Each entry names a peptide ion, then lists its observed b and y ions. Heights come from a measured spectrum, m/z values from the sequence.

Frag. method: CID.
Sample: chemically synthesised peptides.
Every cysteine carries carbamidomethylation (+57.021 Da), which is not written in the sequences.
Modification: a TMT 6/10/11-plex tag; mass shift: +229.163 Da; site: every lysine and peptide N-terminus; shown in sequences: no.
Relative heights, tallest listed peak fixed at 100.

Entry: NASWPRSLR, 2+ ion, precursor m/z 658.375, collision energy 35
288.203[2] [y(2)]
344.213[9] [b(1)]
375.235[5] [y(3)]
415.250[11] [b(2)]
451.254[2] [y(7)(2+)]
471.261[7] [b(6)(2+)]
486.772[4] [y(8)(2+)]
502.282[9] [b(3)]
514.777[6] [b(7)(2+)]
571.319[23] [b(8)(2+)]
628.389[100] [y(5)]
688.362[17] [b(4)]
785.414[2] [b(5)]
814.468[6] [y(6)]
901.500[6] [y(7)]
941.515[6] [b(6)]
972.537[6] [y(8)]
1028.547[4] [b(7)]
1141.632[18] [b(8)]

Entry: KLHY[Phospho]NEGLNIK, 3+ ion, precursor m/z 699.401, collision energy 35
245.184[1] [y(2)(2+)]
294.218[7] [b(1)(2+)]
302.205[3] [y(3)(2+)]
350.760[16] [b(2)(2+)]
358.747[6] [y(4)(2+)]
376.276[71] [y(1)]
387.258[3] [y(5)(2+)]
419.289[42] [b(3)(2+)]
451.779[3] [y(6)(2+)]
489.360[34] [y(2)]
508.801[15] [y(7)(2+)]
540.804[34] [b(4)(2+)]
587.428[33] [b(1)]
597.826[52] [b(5)(2+)]
603.403[61] [y(3)]
630.315[6] [y(8)(2+)]
662.347[100] [b(6)(2+)]
690.857[100] [b(7)(2+)]
716.487[18] [y(4)]
747.400[46] [b(8)(2+)]
755.387[21] [y(10)(2+)]
773.508[68] [y(5)]
804.421[64] [b(9)(2+)]
837.571[13] [b(3)]
860.963[54] [b(10)(2+)]
902.551[15] [y(6)]
1016.594[16] [y(7)]
1080.601[4] [b(4)]
1194.644[1] [b(5)]
1259.623[9] [y(8)]
1380.708[2] [b(7)]
1396.682[6] [y(9)]
1509.766[2] [y(10)]

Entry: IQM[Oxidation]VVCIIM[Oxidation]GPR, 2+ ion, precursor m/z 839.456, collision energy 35
329.193[22] [y(3)]
343.254[100] [b(1)]
471.313[56] [b(2)]
476.229[67] [y(4)]
589.313[67] [y(5)]
618.348[33] [b(3)]
668.333[22] [y(11)(2+)]
702.397[67] [y(6)]
717.417[100] [b(4)]
816.485[89] [b(5)]
862.427[67] [y(7)]
961.496[33] [y(8)]
976.516[89] [b(6)]
1060.564[33] [y(9)]
1089.600[89] [b(7)]
1202.684[67] [b(8)]
1207.600[33] [y(10)]
1335.658[56] [y(11)]
1349.719[33] [b(9)]
1503.793[11] [b(11)]

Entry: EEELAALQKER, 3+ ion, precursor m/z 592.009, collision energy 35
175.119[8] [y(1)]
304.162[3] [y(2)]
331.213[8] [y(3)(2+)]
359.213[12] [b(1)]
395.243[4] [y(4)(2+)]
451.785[6] [y(5)(2+)]
487.303[16] [y(6)(2+)]
488.255[23] [b(2)]
522.822[7] [y(7)(2+)]
579.364[32] [y(8)(2+)]
617.298[36] [b(3)]
643.885[19] [y(9)(2+)]
661.419[5] [y(3)]
708.406[21] [y(10)(2+)]
730.382[32] [b(4)]
735.932[19] [b(9)(2+)]
789.478[9] [y(4)]
800.453[100] [b(10)(2+)]
801.419[78] [b(5)]
872.456[34] [b(6)]
902.562[5] [y(5)]
973.599[7] [y(6)]
985.540[8] [b(7)]
1044.636[4] [y(7)]
1113.599[3] [b(8)]
1157.720[1] [y(8)]

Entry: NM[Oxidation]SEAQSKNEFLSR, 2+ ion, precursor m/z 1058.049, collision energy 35
344.213[8] [b(1)]
522.303[62] [y(4)]
651.346[23] [y(5)]
704.891[38] [y(10)(2+)]
707.323[46] [b(4)]
765.389[54] [y(6)]
769.412[15] [y(11)(2+)]
778.360[8] [b(5)]
797.401[8] [b(10)(2+)]
812.928[23] [y(12)(2+)]
870.935[23] [b(11)(2+)]
886.446[23] [y(13)(2+)]
906.419[23] [b(6)]
927.477[31] [b(12)(2+)]
970.993[46] [b(13)(2+)]
993.451[100] [b(7)]
1122.647[15] [y(7)]
1209.679[69] [y(8)]
1337.737[23] [y(9)]
1350.709[15] [b(8)]
1408.775[92] [y(10)]
1464.752[8] [b(9)]
1537.817[8] [y(11)]
1593.794[23] [b(10)]
1624.849[23] [y(12)]
1940.979[15] [b(13)]

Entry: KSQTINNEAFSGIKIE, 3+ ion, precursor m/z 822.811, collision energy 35
294.218[1] [b(1)(2+)]
337.734[1] [b(2)(2+)]
401.763[5] [b(3)(2+)]
438.274[6] [y(6)(2+)]
452.287[10] [b(4)(2+)]
508.829[12] [b(5)(2+)]
565.850[17] [b(6)(2+)]
587.428[6] [b(1)]
618.402[30] [y(3)]
622.872[37] [b(7)(2+)]
668.869[1] [y(10)(2+)]
674.460[5] [b(2)]
687.393[89] [b(8)(2+)]
722.912[100] [b(9)(2+)]
731.486[10] [y(4)]
782.433[12] [y(12)(2+)]
788.508[39] [y(5)]
796.446[53] [b(10)(2+)]
802.519[14] [b(3)]
839.962[22] [b(11)(2+)]
868.473[19] [b(12)(2+)]
875.540[51] [y(6)]
896.986[1] [y(14)(2+)]
903.566[5] [b(4)]
925.015[21] [b(13)(2+)]
1016.650[11] [b(5)]
1022.608[35] [y(7)]
1093.646[29] [y(8)]
1103.644[3] [b(14)(2+)]
1130.693[5] [b(6)]
1160.186[1] [b(15)(2+)]
1222.688[7] [y(9)]
1244.736[2] [b(7)]
1336.731[4] [y(10)]
1373.779[2] [b(8)]
1444.816[2] [b(9)]
1450.774[5] [y(11)]
1591.884[1] [b(10)]

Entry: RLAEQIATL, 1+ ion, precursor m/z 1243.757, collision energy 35
386.271[9] [b(1)]
499.355[6] [b(2)]
570.393[15] [b(3)]
674.372[1] [y(6)]
699.435[100] [b(4)]
827.494[22] [b(5)]
940.578[16] [b(6)]
1011.615[22] [b(7)]
1112.662[39] [b(8)]

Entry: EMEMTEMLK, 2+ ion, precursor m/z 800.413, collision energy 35
359.213[44] [b(1)]
375.225[4] [y(4)(2+)]
376.276[74] [y(1)]
489.360[38] [y(2)]
490.253[36] [b(2)]
491.269[7] [y(6)(2+)]
555.790[1] [y(7)(2+)]
619.296[86] [b(3)]
620.400[84] [y(3)]
621.311[21] [y(8)(2+)]
749.443[35] [y(4)]
750.336[84] [b(4)]
850.491[54] [y(5)]
851.384[43] [b(5)]
980.427[72] [b(6)]
981.531[100] [y(6)]
1110.574[38] [y(7)]
1111.467[76] [b(7)]
1224.551[56] [b(8)]
1241.614[52] [y(8)]

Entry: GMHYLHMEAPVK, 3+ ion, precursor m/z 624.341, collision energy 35
287.192[3] [b(1)]
322.221[2] [y(4)(2+)]
359.681[5] [b(4)(2+)]
376.276[20] [y(1)]
386.742[1] [y(5)(2+)]
416.223[10] [b(5)(2+)]
418.232[3] [b(2)]
452.262[2] [y(6)(2+)]
475.344[8] [y(2)]
484.752[74] [b(6)(2+)]
520.792[21] [y(7)(2+)]
550.273[30] [b(7)(2+)]
555.291[9] [b(3)]
572.397[100] [y(3)]
577.334[10] [y(8)(2+)]
614.794[91] [b(8)(2+)]
643.434[33] [y(4)]
650.312[99] [b(9)(2+)]
658.865[6] [y(9)(2+)]
698.839[7] [b(10)(2+)]
718.354[17] [b(4)]
727.395[2] [y(10)(2+)]
748.373[13] [b(11)(2+)]
772.477[31] [y(5)]
792.915[4] [y(11)(2+)]
831.438[36] [b(5)]
903.517[22] [y(6)]
968.497[5] [b(6)]
1040.576[1] [y(7)]

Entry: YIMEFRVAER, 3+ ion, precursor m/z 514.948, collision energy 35
175.119[9] [y(1)]
304.162[2] [y(2)]
375.199[4] [y(3)]
389.222[100] [y(6)(2+)]
393.234[4] [b(1)]
474.267[13] [y(4)]
506.318[11] [b(2)]
535.289[6] [b(6)(2+)]
575.805[4] [y(9)(2+)]
584.823[3] [b(7)(2+)]
620.341[8] [b(8)(2+)]
637.358[8] [b(3)]
684.863[49] [b(9)(2+)]
766.401[54] [b(4)]

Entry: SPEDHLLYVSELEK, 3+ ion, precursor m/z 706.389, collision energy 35
253.163[2] [y(2)(2+)]
317.202[5] [b(1)]
376.276[69] [y(1)]
398.195[26] [b(5)(2+)]
417.742[5] [y(5)(2+)]
454.737[38] [b(6)(2+)]
505.318[60] [y(2)]
511.279[70] [b(7)(2+)]
543.298[10] [b(3)]
548.808[4] [y(7)(2+)]
592.811[72] [b(8)(2+)]
605.350[3] [y(8)(2+)]
618.402[47] [y(3)]
642.345[100] [b(9)(2+)]
658.325[14] [b(4)]
661.892[5] [y(9)(2+)]
685.861[65] [b(10)(2+)]
730.422[5] [y(10)(2+)]
747.445[19] [y(4)]
750.383[58] [b(11)(2+)]
787.935[2] [y(11)(2+)]
795.383[8] [b(5)]
806.925[95] [b(12)(2+)]
834.477[62] [y(5)]
852.456[3] [y(12)(2+)]
871.446[55] [b(13)(2+)]
900.983[3] [y(13)(2+)]
908.468[5] [b(6)]
933.545[19] [y(6)]
1021.552[6] [b(7)]
1096.609[14] [y(7)]
1184.615[9] [b(8)]
1209.693[5] [y(8)]